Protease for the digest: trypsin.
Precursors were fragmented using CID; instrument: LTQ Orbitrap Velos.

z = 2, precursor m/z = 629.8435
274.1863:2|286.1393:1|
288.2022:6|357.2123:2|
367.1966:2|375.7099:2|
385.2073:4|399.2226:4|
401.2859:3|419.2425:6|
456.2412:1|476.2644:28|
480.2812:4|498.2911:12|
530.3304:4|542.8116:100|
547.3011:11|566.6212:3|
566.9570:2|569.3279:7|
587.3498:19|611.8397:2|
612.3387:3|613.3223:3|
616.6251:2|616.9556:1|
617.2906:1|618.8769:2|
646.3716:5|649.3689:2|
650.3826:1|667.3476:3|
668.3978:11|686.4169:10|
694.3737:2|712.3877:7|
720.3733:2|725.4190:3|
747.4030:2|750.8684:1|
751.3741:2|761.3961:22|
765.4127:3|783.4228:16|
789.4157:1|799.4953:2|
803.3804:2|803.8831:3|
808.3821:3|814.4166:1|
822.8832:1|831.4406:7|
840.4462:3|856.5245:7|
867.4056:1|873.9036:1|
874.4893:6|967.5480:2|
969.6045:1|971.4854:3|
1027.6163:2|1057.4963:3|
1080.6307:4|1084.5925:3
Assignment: SSPLIDVAGMLR - 0.99
Modifications: none; Chemical formula: C54H95N15O17S; Precursor mass error: -2.1 ppm; Matched intensity: 63%; Backbone bonds with an ion: 8 of 11; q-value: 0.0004; Residues whose order the peaks leave open: P3-L4, L11-R12
Peaks accounted for: [(286.1393, "internal-DVA"), (288.2022, "y2"), (357.2123, "a4"), (367.1966, "b4-H2O"), (385.2073, "b4"), (399.2226, "internal-IDVA"), (419.2425, "y3"), (476.2644, "y4"), (480.2812, "b5-H2O"), (498.2911, "b5"), (542.8116, "y10 2+"), (547.3011, "y5"), (613.3223, "b6"), (646.3716, "y6"), (694.3737, "b7-H2O"), (712.3877, "b7"), (761.3961, "y7"), (765.4127, "b8-H2O"), (783.4228, "b8"), (840.4462, "b9"), (971.4854, "b10")]